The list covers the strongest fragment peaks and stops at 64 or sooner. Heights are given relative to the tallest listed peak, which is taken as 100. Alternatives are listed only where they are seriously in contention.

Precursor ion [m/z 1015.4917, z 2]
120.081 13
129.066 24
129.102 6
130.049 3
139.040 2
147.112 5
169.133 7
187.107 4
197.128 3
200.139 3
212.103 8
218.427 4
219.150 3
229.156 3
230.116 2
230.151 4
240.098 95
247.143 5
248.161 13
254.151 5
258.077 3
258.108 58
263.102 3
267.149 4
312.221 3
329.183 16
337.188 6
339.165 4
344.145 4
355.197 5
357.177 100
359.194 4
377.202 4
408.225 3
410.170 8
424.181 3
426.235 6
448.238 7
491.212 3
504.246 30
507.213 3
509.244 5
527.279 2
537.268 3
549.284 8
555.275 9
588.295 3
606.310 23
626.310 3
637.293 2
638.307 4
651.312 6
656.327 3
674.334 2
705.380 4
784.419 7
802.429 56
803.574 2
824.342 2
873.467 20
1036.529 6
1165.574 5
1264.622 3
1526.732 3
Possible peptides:
- [+42.0106]-SQVFFDVEYAPVGTAETK (99%)
Mods: acetylation on the N-terminus
Monoisotopic mass: 2028.9680 Da
Mass error: +0.4 ppm
Share of listed intensity explained: 85%
Backbone bonds with an ion: 16 of 17
Protein: Peptidyl-prolyl cis-trans isomerase (NFIA_080530, A1DFF2)
Position in protein: 2-19
Measured neutral mass: 2028.969 Da
Order taken from the database: D6-V7
Peak assignments:
* 147.11 = y1+
* 248.16 = y2+
* 377.20 = y3+
* 448.24 = y4+
* 549.28 = y5+
* 606.31 = y6+
* 705.38 = y7+
* 802.43 = y8+
* 873.47 = y9+
* 1036.53 = y10+
* 1165.57 = y11+
* 1526.73 = y14+
* 130.05 = b1+
* 258.11 = b2+
* 357.18 = b3+
* 504.25 = b4+
* 651.31 = b5+
* 129.10 = y1-H2O+
* 230.15 = y2-H2O+
* 359.19 = y3-H2O+
* 588.30 = y6-H2O+
* 784.42 = y8-H2O+
* 240.10 = b2-H2O+
* 339.17 = b3-H2O+
* 230.12 = a2+
* 329.18 = a3+
* 169.13 = internal PV-CO
* 197.13 = internal PV
* 219.15 = internal VF-CO
* 247.14 = internal VF
* 254.15 = internal PVG
* 263.10 = internal FD
* 344.15 = internal DVE
* 355.20 = internal PVGT
* 410.17 = internal FFD
* 426.24 = internal PVGTA
* 491.21 = internal FDVE
* 555.28 = internal PVGTAE
* 120.08 = imm(F)

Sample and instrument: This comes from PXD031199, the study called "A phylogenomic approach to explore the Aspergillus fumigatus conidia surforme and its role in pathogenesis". The sample: material: conidial surface peptides (trypsin shaving); medium: potato dextrose agar. enzyme=trypsin. MS instrument: Q Exactive HF.